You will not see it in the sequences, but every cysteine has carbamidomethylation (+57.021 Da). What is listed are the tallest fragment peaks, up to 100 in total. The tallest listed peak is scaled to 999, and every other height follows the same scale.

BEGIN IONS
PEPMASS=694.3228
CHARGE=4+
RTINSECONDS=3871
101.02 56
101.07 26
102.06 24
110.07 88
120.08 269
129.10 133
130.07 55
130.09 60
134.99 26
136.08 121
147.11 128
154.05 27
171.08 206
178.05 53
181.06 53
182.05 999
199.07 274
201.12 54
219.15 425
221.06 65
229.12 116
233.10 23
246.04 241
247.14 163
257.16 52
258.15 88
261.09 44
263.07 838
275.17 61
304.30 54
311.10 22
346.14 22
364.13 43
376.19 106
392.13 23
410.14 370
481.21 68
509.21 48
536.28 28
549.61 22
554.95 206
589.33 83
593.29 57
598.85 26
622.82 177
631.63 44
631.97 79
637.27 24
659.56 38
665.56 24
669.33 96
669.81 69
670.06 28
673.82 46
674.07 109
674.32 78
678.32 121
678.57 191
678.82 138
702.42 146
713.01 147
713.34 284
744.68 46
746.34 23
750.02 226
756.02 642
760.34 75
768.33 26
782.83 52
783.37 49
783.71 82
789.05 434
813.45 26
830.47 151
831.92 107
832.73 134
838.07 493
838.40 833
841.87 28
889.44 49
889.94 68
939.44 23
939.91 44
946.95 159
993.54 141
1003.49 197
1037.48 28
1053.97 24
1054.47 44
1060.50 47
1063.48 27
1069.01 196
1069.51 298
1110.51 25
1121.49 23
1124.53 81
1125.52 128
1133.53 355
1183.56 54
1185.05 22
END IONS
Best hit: DM[Oxidation]FVEMLDDFRDNHYQINSIQK, probability 0.99
Mods: oxidation on M2; Monoisotopic mass: 2773.2476 Da; Share of listed intensity explained: 73%; Cleavages seen: 15 of 21; Protein: Zinc finger and BTB domain-containing protein 1 (ZBTB1, Q9Y2K1); Location: 502-523; Precursor neutral mass: 2773.262 Da; Order taken from the database: D1-M2, F10-D12, N13-H14, N18-I20
Ions assigned: 147.11 is y1 | 275.17 is y2 | 589.33 is y5 | 702.42 is y6 | 830.47 is y7 | 993.54 is y8 | 622.82 is y10++ | 831.92 is y13++ | 554.95 is y13+++ | 889.44 is y14++ | 593.29 is y14+++ | 946.95 is y15++ | 631.63 is y15+++ | 1003.49 is y16++ | 669.33 is y16+++ | 1069.01 is y17++ | 713.01 is y17+++ | 1133.53 is y18++ | 756.02 is y18+++ | 789.05 is y19+++ | 838.07 is y20+++ | 263.07 is b2 | 410.14 is b3 | 509.21 is b4 | 129.10 is y1-H2O | 130.09 is y1-NH3 | 257.16 is y2-H2O | 258.15 is y2-NH3 | 813.45 is y7-NH3 | 1060.50 is y17-NH3++ | 1124.53 is y18-H2O++ | 199.07 is b2-CH4SO | 346.14 is b3-CH4SO | 392.13 is b3-H2O | 481.21 is a4 | 678.32 is precursor-CH4SO++++ | 201.12 is SI internal | 219.15 is FV-CO internal | 229.12 is VE internal | 233.10 is EM-CO internal | 247.14 is FV internal | 261.09 is EM internal | 376.19 is FVE internal | 101.07 is immonium Q | 102.06 is immonium E | 110.07 is immonium H | 120.08 is immonium F | 136.08 is immonium Y | 631.97 is y15+++ isotope | 678.57 is precursor-CH4SO++++ isotope | 678.82 is precursor-CH4SO++++ 2nd isotope | 713.34 is y17+++ isotope | 838.40 is y20+++ isotope | 889.94 is y14++ isotope | 1069.51 is y17++ isotope

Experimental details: The origin of the sample is Homo sapiens. Conditions of this sample: strain: U2OS; material: cells; method: Q Exactive HF; fraction: F4. The peptides come from proteins digested with trypsin. Fragmentation mode: HCD.